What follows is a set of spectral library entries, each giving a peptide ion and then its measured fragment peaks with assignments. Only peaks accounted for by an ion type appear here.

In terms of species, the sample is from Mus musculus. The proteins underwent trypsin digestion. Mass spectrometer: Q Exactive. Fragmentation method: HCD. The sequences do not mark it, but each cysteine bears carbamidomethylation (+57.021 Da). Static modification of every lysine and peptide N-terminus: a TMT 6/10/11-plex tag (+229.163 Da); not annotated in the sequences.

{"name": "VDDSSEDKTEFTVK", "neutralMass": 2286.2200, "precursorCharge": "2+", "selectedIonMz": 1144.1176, "data": [[230.170, 999, "tag ion"], [301.243, 96, "a1"], [329.239, 104, "b1"], [376.276, 669, "y1"], [444.266, 313, "b2"], [475.344, 135, "y2"], [559.293, 546, "b3"], [576.393, 157, "y3"], [588.355, 148, "internal KTE"], [655.908, 326, "y7(2+)"], [723.458, 138, "y4"], [782.889, 59, "b10(2+)"], [864.974, 257, "y11(2+)"], [897.942, 51, "b12-H2O(2+)"], [922.486, 64, "y12(2+)"], [953.553, 61, "y6"], [977.427, 293, "b7"], [1310.812, 105, "y7"]]}
Confidence in the match: 0.99

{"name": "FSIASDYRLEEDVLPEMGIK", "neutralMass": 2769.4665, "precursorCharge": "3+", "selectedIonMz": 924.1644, "data": [[120.081, 51, "immonium F"], [136.076, 107, "immonium Y"], [199.108, 93, "internal PE-CO"], [227.103, 159, "internal PE"], [230.170, 999, "tag ion"], [243.134, 57, "internal LE"], [320.172, 51, "internal YR"], [349.244, 159, "a1"], [376.276, 684, "y1"], [377.239, 288, "b1"], [436.277, 80, "a2"], [464.271, 331, "b2"], [489.361, 102, "y2"], [546.382, 326, "y3"], [549.360, 102, "a3"], [562.299, 63, "internal YRLE"], [577.355, 211, "b3"], [648.392, 208, "b4"], [677.422, 314, "y4"], [735.426, 76, "b5"], [806.463, 69, "y5"], [828.409, 444, "b12(2+)"], [832.441, 54, "b6-H2O"], [850.451, 817, "b6"], [877.945, 70, "b13(2+)"], [878.446, 97, "b13(2+) M+1"], [903.518, 574, "y6"], [934.485, 86, "b14(2+)"], [961.019, 321, "y14(2+)"], [961.520, 473, "y14(2+) M+1"], [1016.602, 91, "y7"], [1115.673, 93, "y8"], [1152.587, 55, "b8-NH3"]]}
Confidence in the match: 0.99

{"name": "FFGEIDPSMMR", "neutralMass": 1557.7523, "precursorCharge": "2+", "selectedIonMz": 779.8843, "data": [[104.053, 64, "immonium M"], [112.087, 25, "immonium R-NH3"], [120.081, 213, "immonium F"], [157.098, 25, "internal PS-CO"], [158.093, 59, "y1-NH3"], [167.082, 58, "internal PS-H2O"], [175.119, 223, "y1"], [185.092, 74, "internal PS"], [230.170, 517, "tag ion"], [289.133, 71, "y2-NH3"], [298.122, 90, "internal PSM-H2O"], [306.160, 25, "y2"], [316.133, 112, "internal PSM"], [349.244, 141, "a1"], [377.239, 226, "b1"], [420.174, 35, "y3-NH3"], [447.173, 25, "internal PSMM"], [496.312, 53, "a2"], [524.308, 91, "b2"], [581.329, 66, "b3"], [603.275, 104, "y5-H2O"], [604.257, 84, "y5-NH3"], [621.285, 999, "y5"], [682.377, 69, "a4"], [710.372, 232, "b4"], [823.456, 55, "b5"], [938.483, 263, "b6"]]}
Confidence in the match: 0.99

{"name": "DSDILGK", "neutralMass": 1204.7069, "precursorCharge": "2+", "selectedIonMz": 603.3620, "data": [[230.170, 724, "tag ion"], [345.197, 359, "b1"], [376.276, 222, "y1"], [404.234, 24, "a2"], [432.231, 84, "b2"], [433.298, 450, "y2"], [546.382, 218, "y3"], [547.257, 999, "b3"], [594.356, 46, "prec-H2O(2+)"], [632.345, 42, "a4"], [659.466, 273, "y4"], [660.340, 257, "b4"], [773.424, 176, "b5"], [830.445, 70, "b6"], [861.528, 160, "y6"]]}
Confidence in the match: 0.99